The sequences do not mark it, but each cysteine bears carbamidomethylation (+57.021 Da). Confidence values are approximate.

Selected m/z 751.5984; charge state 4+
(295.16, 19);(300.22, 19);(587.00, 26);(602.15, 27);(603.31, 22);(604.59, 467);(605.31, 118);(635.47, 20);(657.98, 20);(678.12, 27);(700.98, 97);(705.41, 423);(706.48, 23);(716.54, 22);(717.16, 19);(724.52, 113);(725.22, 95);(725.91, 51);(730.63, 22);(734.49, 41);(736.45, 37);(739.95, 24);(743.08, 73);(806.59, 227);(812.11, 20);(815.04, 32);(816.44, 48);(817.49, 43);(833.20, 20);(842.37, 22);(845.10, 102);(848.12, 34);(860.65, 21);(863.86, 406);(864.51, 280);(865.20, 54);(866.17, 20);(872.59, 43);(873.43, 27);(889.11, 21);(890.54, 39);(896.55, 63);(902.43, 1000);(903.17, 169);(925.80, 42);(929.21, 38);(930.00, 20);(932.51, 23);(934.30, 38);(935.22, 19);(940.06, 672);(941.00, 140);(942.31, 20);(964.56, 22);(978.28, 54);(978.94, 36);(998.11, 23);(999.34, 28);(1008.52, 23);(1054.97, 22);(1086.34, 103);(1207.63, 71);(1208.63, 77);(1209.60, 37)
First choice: ADIDGDFVGAWLLTCIDHWDNERER
Match confidence: secure
Could also be: -
Elemental formula: C131H191N37O43S; Error: +0.9 ppm; Bond coverage: 9 of 24; From protein: HSac2 domain-containing protein (CGI_10014127, K1PH90); Measured neutral mass: 3002.364 Da
Fragment matches: b3 (300.22); y16 3+ (705.41); y17 3+ (724.52); b7 (734.49); y19 3+ (806.59); y20 3+ (845.10); y21 3+ (863.86); b9 (890.54); y22 3+ (902.43); y14 2+ (929.21); y23 3+ (940.06); y17 2+ (1086.34)

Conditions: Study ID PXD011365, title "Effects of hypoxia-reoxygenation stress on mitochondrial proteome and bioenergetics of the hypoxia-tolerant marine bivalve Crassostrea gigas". Taxonomy: Magallana gigas. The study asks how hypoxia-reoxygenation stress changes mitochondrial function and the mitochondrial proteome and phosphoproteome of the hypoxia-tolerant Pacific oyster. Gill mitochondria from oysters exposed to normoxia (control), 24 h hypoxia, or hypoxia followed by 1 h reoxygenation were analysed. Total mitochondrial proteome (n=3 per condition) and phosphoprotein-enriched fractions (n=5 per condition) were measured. Recorded for this sample: material: gill mitochondria; extract: phosphoprotein-enriched mitochondrial proteins. The protease used was trypsin. Fragment m/z values are accurate only to about 0.5.